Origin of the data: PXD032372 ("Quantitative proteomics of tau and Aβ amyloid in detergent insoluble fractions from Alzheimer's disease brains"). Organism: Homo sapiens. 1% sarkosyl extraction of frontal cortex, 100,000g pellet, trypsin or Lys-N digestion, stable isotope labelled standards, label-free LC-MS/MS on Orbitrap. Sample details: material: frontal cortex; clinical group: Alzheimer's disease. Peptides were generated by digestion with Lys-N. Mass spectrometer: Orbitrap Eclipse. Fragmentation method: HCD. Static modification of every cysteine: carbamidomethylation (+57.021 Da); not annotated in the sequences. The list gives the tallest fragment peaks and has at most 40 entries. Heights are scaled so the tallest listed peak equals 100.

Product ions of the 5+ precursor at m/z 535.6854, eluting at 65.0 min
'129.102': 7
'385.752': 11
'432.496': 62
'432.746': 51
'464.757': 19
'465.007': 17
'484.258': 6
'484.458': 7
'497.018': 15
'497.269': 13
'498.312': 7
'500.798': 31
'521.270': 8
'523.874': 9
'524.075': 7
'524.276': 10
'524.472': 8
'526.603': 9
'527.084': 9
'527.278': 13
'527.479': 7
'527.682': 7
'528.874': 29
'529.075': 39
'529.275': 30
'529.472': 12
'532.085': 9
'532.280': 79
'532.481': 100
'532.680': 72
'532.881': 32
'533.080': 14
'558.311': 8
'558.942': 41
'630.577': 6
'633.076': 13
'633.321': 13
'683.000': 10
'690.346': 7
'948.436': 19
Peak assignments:
532.481  parent-NH3^5 M+1
532.280  parent-NH3^5
532.680  parent-NH3^5 M+2
558.942  b13+++
532.881  parent-NH3^5 M+3
500.798  y9++
948.436  b7
385.752  y7++
683.000  b17+++
532.085  parent-H2O^5
558.311  y10++
498.312  y4-NH3
690.346  b5
484.458  y20^5 M+1
484.258  y20^5
Candidate peptides:
#1 KERFEEEARLRDDTEAAIRALR 90%
Modifications: none; Chemical formula: C112H188N38O38; Calculated mass: 2673.3947 Da; Mass error: -1.5 ppm; Bond coverage: 7 of 21; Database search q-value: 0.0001; Measured neutral mass: 2673.391 Da; Residues the ladder does not order: K1-E2, R3-E5, A8-D12, T14-E15, I18-R22